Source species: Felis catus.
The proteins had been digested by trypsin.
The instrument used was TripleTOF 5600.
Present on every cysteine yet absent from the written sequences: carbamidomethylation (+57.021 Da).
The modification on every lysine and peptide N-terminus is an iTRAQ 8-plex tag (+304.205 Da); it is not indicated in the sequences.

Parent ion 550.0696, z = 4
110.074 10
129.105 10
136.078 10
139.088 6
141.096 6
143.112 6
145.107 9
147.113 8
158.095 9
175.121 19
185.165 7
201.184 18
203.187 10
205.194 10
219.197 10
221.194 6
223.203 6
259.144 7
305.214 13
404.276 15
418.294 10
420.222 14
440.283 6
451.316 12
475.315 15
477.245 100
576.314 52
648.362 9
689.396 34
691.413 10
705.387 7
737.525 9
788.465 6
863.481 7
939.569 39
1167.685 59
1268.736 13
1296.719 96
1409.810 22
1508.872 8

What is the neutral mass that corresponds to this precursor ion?
Multiplying (m/z − 1.00728) by 4 gives a neutral mass of 2196.249 Da.

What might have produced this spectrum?
1) KSDIDEIVLVGGSTR (99%)

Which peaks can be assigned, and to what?
477.25 [y5], 1296.72 [b6], 1167.69 [b5], 576.31 [y6], 939.57 [b3], 689.40 [y7], 1409.81 [b7], 175.12 [y1], 420.22 [y4], 305.21 [cleaved tag], 1268.74 [a6], 737.53 [b1], 158.10 [y1-NH3], 1508.87 [b8], 259.14 [y2-NH3], 788.47 [y8]